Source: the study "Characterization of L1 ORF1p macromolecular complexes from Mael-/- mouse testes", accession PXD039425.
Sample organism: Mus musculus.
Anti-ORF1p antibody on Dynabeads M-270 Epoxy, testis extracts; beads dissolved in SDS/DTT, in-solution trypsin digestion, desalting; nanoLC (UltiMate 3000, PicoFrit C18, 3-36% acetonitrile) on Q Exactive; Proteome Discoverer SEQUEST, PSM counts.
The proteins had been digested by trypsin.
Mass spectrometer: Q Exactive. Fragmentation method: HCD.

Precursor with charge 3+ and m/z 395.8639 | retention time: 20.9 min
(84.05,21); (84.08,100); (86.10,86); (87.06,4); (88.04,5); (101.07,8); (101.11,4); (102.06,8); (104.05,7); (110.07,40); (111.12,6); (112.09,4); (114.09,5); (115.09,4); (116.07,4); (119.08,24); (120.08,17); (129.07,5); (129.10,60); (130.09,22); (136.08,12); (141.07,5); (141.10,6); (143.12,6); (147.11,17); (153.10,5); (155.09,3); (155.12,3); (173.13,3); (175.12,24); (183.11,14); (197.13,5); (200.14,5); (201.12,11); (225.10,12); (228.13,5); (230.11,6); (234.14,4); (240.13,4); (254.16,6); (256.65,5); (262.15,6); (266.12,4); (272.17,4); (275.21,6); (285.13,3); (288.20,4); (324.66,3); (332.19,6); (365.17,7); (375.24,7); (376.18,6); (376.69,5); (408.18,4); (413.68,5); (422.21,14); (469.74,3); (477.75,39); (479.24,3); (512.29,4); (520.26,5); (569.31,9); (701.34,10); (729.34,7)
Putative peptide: TQLNC[Carbamidomethyl]GHLSR - 0.99
Modifications: carbamidomethylation on C5
Explained intensity: 32%
Bonds covered: 7 of 9
Protein match: E3 ubiquitin-protein ligase TRIM7 (Trim7, Q923T7)
Precursor neutral mass: 1184.570 Da
Residues the ladder does not order: T1-Q2, L3-N4
Ion assignments:
- y_1, 175.12
- y_2, 262.15
- y_3, 375.24
- y_4, 512.29
- y_4++, 256.65
- y_5, 569.31
- y_6, 729.34
- y_6++, 365.17
- b_2, 230.11
- y_7-NH3++, 413.68
- imm. Q-NH3, 84.05
- imm. L/I, 86.10
- imm. N, 87.06
- imm. Q, 101.07
- imm. H, 110.07
- imm. R-NH3, 112.09